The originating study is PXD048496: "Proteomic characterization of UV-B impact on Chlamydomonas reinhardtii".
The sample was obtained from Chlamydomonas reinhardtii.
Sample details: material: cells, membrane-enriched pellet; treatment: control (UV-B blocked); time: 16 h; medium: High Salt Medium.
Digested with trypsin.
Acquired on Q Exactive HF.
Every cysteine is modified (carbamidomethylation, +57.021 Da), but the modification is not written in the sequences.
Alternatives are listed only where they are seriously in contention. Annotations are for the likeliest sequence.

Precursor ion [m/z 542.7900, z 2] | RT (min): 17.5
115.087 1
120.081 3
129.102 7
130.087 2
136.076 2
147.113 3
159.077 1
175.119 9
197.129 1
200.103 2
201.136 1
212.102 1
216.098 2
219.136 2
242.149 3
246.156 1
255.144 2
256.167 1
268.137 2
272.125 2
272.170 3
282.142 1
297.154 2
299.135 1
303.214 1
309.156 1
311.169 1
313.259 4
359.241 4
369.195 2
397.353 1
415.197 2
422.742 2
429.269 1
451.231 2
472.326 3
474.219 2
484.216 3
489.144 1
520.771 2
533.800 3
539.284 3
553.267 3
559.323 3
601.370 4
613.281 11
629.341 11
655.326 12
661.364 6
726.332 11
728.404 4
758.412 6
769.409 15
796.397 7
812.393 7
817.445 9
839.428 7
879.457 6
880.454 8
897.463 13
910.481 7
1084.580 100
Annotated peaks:
175.119,y(1) +R
246.156,y(2) +A
359.241,y(3) +L
472.326,y(4) +L
601.370,y(5) +E
817.445,y(7) +TD
268.137,b(2) +(pyro)-QR
369.195,b(3) +T
484.216,b(4) +D
839.428,b(7) +ELL
1084.580,precursor
Putative peptide: (pyro)-QRTDELLAR
Match probability: 99%
Modifications: cyclisation to pyroglutamate on the N-terminus
Error: -1.7 ppm
Share of listed intensity explained: 42%
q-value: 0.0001
Taxon: Chlamydomonas reinhardtii
Precursor neutral mass: 1083.565 Da